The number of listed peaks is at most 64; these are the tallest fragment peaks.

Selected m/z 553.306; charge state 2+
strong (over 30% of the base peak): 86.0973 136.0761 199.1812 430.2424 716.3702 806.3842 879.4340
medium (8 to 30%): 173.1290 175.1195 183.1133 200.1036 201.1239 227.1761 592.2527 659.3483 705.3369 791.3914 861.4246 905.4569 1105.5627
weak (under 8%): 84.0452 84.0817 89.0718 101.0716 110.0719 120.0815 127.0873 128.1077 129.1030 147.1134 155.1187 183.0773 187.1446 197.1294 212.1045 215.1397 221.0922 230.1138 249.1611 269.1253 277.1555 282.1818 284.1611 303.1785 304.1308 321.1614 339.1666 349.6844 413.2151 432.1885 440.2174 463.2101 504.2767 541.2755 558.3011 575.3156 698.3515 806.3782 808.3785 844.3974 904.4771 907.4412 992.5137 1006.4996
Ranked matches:
  LLYGTQPGTR (confidence 99%)
Modified residues: none
Molecular formula: C49H80N14O15
Explained intensity: 60%
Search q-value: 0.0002
Precursor neutral mass: 1104.597 Da
Stretches of unproven order: P7-T9
Marked peaks:
84.0452: immonium Q-NH3
86.0973: immonium L/I
101.0716: immonium Q
136.0761: immonium Y
175.1195: y1
199.1812: a2
212.1045: internal TQ-H2O
221.0922: internal YG
227.1761: b2
230.1138: internal TQ
249.1611: internal LY-CO
277.1555: internal LY
349.6844: y7-H2O^2
413.2151: y4-NH3
430.2424: y4
440.2174: y8^2
541.2755: y5-NH3
558.3011: y5
659.3483: y6
716.3702: y7
861.4246: y8-H2O
879.4340: y8
992.5137: y9

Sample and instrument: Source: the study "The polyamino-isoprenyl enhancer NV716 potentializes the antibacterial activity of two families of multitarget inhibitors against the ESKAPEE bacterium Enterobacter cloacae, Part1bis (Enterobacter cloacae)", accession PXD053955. The material is from Enterobacter cloacae. Recorded for this sample: strain: ATCC 23355; material: cell lysate; extract: streptavidin enrichment of click-labelled proteins. Proteins were cut into peptides with trypsin. Which instrument? Q Exactive Plus. Multiply charged fragments may be listed at their singly charged m/z, since the data were charge-deconvoluted.